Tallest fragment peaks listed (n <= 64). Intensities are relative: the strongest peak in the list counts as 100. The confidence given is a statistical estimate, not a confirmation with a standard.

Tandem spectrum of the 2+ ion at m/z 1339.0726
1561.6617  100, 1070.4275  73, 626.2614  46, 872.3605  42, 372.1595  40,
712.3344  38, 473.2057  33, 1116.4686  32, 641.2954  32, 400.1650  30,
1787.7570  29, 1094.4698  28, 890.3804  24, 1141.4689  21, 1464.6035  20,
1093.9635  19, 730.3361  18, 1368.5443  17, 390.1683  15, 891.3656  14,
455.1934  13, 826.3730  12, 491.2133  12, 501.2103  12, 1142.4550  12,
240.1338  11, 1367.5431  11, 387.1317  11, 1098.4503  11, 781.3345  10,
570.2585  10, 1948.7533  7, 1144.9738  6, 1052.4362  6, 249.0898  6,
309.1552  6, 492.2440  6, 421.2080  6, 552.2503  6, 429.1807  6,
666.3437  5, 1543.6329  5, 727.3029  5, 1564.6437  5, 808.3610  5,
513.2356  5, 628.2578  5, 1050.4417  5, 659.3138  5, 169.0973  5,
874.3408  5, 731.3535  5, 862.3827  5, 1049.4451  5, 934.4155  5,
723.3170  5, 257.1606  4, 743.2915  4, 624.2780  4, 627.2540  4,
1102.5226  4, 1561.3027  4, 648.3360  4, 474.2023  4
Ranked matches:
* ELM[+15.9949]TPAAC[+57.0215]PEPPPEAPTEDDHDEL (prob. 0.99)
Precursor error: +3.7 ppm
Matched intensity: 84%
Source protein: Glucosidase 2 subunit beta (PRKCSH, P14314)
Residues: 505-528
Species: Homo sapiens
Precursor neutral mass: 2676.131 Da
Order not shown by the fragments: E1-M3, P5-A6, P9-E10, P13-E14, P16-E18, H21-L24
Fragment matches: int PA at 169.0973, int PAA at 240.1338, int M[+15.9949]T at 249.0898, b3-H2O at 372.1595, int C[+57.0215]PE at 387.1317, b3 at 390.1683, int PAAC[+57.0215] at 400.1650, int PEPP at 421.2080, b4-H2O at 473.2057, b4 at 491.2133, int PPPEA at 492.2440, y4 at 513.2356, b5-H2O at 570.2585, int PAAC[+57.0215]PE at 626.2614, y5 at 628.2578, b6-H2O at 641.2954, b6 at 659.3138, b7-CH4SO at 666.3437, b7-H2O at 712.3344, b7 at 730.3361, y6 at 743.2915, y14++ at 781.3345, b8-CH4SO at 826.3730, a8 at 862.3827, b8-H2O at 872.3605, b8 at 890.3804, y9-H2O at 1052.4362, y9 at 1070.4275, y20++ at 1093.9635, y20++ isotope at 1094.4698, b10-H2O at 1098.4503, b10 at 1116.4686, y10 at 1141.4689, y12 at 1367.5431, y12 isotope at 1368.5443, y13 at 1464.6035, y14-H2O at 1543.6329, y14 at 1561.6617, y16 at 1787.7570

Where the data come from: Sample organism: Homo sapiens. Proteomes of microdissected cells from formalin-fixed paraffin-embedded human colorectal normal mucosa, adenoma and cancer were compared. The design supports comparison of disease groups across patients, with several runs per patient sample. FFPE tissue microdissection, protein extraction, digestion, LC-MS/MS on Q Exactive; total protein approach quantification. The sample: material: colorectal tissue, microdissected cells (FFPE); clinical group: adenoma. The method of fragmentation was HCD.